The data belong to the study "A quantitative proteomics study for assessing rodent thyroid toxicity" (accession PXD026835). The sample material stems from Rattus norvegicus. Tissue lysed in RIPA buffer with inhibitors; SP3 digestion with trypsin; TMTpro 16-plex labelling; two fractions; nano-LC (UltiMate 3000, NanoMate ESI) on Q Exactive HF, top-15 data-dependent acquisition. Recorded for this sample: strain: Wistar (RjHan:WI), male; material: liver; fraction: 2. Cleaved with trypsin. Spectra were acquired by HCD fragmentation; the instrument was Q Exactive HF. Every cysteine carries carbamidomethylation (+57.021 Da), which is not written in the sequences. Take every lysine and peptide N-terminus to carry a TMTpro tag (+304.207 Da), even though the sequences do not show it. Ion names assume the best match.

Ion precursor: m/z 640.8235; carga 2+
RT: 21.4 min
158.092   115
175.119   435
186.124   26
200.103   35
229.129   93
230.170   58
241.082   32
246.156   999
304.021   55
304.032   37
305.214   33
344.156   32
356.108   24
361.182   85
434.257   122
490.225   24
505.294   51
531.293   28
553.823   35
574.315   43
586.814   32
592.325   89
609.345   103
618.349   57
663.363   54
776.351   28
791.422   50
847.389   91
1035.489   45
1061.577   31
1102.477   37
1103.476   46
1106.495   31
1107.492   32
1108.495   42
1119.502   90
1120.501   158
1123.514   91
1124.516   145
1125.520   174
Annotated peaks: {"175.119": "y1", "246.156": "y2", "361.182": "y3", "490.225": "y4", "776.351": "y7", "847.389": "y8", "434.257": "b1", "505.294": "b2", "592.325": "b3", "663.363": "b4", "791.422": "b5", "1035.489": "b7", "158.092": "y1-NH3", "229.129": "y2-NH3", "344.156": "y3-NH3", "574.315": "b3-H2O", "200.103": "internal-AQ", "305.214": "tag ion"}
First choice: EASAQEDAR
Confidence: near certain
PTMs: only the fixed ones; Formula: C45[13C]7H86N14[15N]2O21; Backbone bonds with an ion: 8 of 8; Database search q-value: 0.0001